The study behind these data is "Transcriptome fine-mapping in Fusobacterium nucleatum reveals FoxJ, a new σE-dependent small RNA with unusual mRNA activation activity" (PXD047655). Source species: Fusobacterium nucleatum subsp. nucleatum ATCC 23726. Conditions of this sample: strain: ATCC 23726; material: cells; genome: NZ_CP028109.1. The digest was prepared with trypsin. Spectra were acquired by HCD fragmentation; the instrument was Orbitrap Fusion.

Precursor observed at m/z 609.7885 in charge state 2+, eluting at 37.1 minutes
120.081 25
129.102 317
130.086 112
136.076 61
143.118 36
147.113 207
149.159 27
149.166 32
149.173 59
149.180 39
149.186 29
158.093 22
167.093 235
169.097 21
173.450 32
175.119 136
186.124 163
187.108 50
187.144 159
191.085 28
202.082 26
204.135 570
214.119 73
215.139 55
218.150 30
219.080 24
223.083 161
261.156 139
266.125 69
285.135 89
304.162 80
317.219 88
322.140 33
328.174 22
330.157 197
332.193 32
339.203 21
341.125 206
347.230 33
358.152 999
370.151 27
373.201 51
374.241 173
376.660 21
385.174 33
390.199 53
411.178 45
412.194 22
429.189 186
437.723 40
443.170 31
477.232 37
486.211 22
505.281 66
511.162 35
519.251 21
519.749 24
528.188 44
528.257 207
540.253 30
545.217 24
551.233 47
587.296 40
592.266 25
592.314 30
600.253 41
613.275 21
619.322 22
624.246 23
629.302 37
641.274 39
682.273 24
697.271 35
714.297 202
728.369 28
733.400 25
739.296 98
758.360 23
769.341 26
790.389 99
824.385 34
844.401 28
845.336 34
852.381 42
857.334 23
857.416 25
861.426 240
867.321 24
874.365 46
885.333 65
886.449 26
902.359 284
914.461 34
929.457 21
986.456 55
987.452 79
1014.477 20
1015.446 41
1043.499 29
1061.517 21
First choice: YH[Carbamidomethyl]AGNNMGIGK
Confidence in the match: 0.75
Precursor neutral mass: 1217.562 Da
Peak annotations:
358.15	b2
204.14	y2
129.10	y1-H2O
902.36	b8
861.43	y9
147.11	y1
528.26	y10²⁺
714.30	b6
330.16	a2
429.19	b3
374.24	y4
186.12	y2-H2O
130.09	y1-NH3
790.39	y8
317.22	y3
987.45	a9
266.13	int H[Carbamidomethyl]A
505.28	y5
885.33	b8-NH3
136.08	Y immonium
187.11	y2-NH3
874.37	a8
411.18	b3-H2O
600.25	b5
1015.45	b9
697.27	b6-NH3
845.34	b7
443.17	b8-NH3²⁺
844.40	y9-NH3
519.75	y10-NH3²⁺
486.21	b4
619.32	y6